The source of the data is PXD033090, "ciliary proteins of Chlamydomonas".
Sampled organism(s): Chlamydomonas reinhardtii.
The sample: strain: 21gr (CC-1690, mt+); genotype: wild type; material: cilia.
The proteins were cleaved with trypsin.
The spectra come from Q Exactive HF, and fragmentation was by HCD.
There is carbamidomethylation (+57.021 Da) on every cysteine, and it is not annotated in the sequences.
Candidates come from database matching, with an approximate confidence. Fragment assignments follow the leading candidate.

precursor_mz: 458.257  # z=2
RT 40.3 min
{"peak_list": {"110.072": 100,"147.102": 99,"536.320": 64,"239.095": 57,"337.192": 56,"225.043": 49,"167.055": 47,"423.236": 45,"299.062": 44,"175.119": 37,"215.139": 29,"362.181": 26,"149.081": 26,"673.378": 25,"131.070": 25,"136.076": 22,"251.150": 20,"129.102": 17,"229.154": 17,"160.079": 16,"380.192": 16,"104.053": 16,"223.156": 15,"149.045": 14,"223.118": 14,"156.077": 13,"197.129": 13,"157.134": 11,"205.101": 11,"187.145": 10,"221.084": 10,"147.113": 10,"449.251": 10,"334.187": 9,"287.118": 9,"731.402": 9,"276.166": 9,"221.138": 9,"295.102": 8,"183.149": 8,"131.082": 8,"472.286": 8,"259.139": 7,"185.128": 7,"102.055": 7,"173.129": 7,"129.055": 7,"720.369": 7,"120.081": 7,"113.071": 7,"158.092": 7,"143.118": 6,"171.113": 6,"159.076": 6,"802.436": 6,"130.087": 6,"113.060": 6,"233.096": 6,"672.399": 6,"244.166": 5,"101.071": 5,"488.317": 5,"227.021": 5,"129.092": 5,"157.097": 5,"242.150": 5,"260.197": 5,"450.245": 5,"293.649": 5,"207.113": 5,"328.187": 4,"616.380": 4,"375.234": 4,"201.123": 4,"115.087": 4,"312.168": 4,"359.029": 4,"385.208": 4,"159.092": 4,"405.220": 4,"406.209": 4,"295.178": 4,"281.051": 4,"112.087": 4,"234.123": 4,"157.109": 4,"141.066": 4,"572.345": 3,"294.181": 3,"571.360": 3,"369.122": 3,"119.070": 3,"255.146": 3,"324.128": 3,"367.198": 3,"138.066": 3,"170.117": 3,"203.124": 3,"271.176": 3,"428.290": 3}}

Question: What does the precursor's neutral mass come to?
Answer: Applying (m/z − 1.00728) × 2 yields 914.499 Da.

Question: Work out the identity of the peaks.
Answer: 175.119 y1 +R, 276.166 y2 +T, 423.236 y3 +F, 536.320 y4 +L, 673.378 y5 +H, 337.192 y5²⁺, 380.192 b3 +ELH, 157.109 y1-H2O, 158.092 y1-NH3, 259.139 y2-NH3, 405.220 y3-H2O, 406.209 y3-NH3, 328.187 y5-H2O²⁺, 362.181 b3-H2O, 102.055 a1, 215.139 a2, 449.251 p-H2O²⁺, 110.072 H immonium, 112.087 R-NH3 immonium, 120.081 F immonium

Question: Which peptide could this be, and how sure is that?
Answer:
1) ELHLFTR, probability 0.98

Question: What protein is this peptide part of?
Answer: AAA+ ATPase domain-containing protein (CHLRE_14g627576v5, A0A2K3CYE9), residues 228 to 234.

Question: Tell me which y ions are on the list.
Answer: y1, y2, y3, y4 and y5.

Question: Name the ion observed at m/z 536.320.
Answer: The ion y4 accounts for m/z 536.320: the last 4 residues (LFTR), charge 1+.